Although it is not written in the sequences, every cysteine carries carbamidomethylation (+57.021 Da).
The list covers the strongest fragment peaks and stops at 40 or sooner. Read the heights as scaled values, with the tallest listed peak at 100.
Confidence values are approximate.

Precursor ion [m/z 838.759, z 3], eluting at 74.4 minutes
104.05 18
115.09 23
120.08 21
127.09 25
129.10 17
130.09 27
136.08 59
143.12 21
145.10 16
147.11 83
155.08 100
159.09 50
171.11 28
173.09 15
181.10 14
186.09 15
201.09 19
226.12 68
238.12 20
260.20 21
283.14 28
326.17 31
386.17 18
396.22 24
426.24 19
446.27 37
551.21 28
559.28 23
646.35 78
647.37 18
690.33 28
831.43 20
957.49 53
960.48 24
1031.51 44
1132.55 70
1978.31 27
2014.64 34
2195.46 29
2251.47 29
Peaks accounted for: 147.11 (y1 +K) | 260.20 (y2 +I) | 446.27 (y3 +W) | 646.35 (y5 +AE) | 831.43 (y7 +NA) | 960.48 (y8 +E) | 1031.51 (y9 +A) | 1132.55 (y10 +T) | 155.08 (b2 +GP) | 957.49 (b9) | 129.10 (y1-H2O) | 130.09 (y1-NH3) | 127.09 (a2) | 143.12 (int. GI-CO) | 145.10 (int. TA-CO) | 171.11 (int. GI) | 173.09 (int. TA) | 186.09 (int. QG) | 201.09 (int. AE) | 226.12 (int. PQ) | 283.14 (int. PQG) | 386.17 (int. AENA) | 396.22 (int. LPQG) | 559.28 (int. PQGIY) | 104.05 (Imm-M) | 136.08 (Imm-Y) | 159.09 (Imm-W)
Ranked matches: {"GPLPQGIYMPTGGITAENAAEWIK": "good, 90%"}
Modifications: none | Intensity explained: 76% | Bonds covered: 10 of 23 | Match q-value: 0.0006

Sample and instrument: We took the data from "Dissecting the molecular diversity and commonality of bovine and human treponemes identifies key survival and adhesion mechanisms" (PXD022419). Experimental condition: material: cell pellet. The proteins were cleaved with trypsin. For these measurements the instrument was Q Exactive.